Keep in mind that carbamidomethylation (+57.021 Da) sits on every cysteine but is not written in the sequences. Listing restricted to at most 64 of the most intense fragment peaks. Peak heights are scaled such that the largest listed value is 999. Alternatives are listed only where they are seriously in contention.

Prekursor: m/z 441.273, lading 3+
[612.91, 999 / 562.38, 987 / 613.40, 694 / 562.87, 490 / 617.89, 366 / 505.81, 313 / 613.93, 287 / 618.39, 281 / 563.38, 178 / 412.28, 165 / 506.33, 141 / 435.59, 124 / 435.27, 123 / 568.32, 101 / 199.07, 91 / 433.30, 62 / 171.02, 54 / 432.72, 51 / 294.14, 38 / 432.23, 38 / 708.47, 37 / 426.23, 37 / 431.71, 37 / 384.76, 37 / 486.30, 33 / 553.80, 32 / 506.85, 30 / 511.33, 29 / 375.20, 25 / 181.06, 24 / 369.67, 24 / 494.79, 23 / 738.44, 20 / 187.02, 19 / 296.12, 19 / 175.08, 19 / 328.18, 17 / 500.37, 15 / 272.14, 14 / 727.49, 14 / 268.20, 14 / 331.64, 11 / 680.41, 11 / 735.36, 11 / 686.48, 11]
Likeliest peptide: PTLNQLVRKPR, 0.99
Calculated monoisotopic mass: 1320.7990 Da | Backbone bonds with an ion: 5 of 10 | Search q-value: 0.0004 | Protein match: Small ribosomal subunit protein uS12 (rpsL, A0A1E7YY70) | Location: 2-12 | Precursor neutral mass: 1320.797 Da | Order taken from the database: L6-R11
Fragment matches:
[612.91, 999 <y10 2+> / 562.38, 987 <y9 2+> / 613.40, 694 <unknown> / 562.87, 490 <unknown> / 617.89, 366 <unknown> / 505.81, 313 <y8 2+> / 613.93, 287 <unknown> / 618.39, 281 <unknown> / 563.38, 178 <unknown> / 412.28, 165 <unknown> / 506.33, 141 <unknown> / 435.59, 124 <precursor-H2O 3+> / 435.27, 123 <unknown> / 568.32, 101 <unknown> / 199.07, 91 <b2> / 433.30, 62 <unknown> / 171.02, 54 <a2> / 432.72, 51 <unknown> / 294.14, 38 <b3-H2O> / 432.23, 38 <unknown> / 708.47, 37 <unknown> / 426.23, 37 <b4> / 431.71, 37 <unknown> / 384.76, 37 <y6 2+> / 486.30, 33 <unknown> / 553.80, 32 <unknown> / 506.85, 30 <unknown> / 511.33, 29 <unknown> / 375.20, 25 <unknown> / 181.06, 24 <b2-H2O> / 369.67, 24 <unknown> / 494.79, 23 <unknown> / 738.44, 20 <unknown> / 187.02, 19 <unknown> / 296.12, 19 <unknown> / 175.08, 19 <unknown> / 328.18, 17 <unknown> / 500.37, 15 <unknown> / 272.14, 14 <unknown> / 727.49, 14 <unknown> / 268.20, 14 <unknown> / 331.64, 11 <unknown> / 680.41, 11 <unknown> / 735.36, 11 <unknown> / 686.48, 11 <unknown>]

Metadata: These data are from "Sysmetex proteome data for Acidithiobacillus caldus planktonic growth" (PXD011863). Origin (species): Acidithiobacillus caldus. Conditions of this sample: material: planktonic cells. The proteins underwent trypsin digestion. Source instrument: LTQ Orbitrap Elite. Fragments were measured at unit resolution, so match them within 0.5 m/z.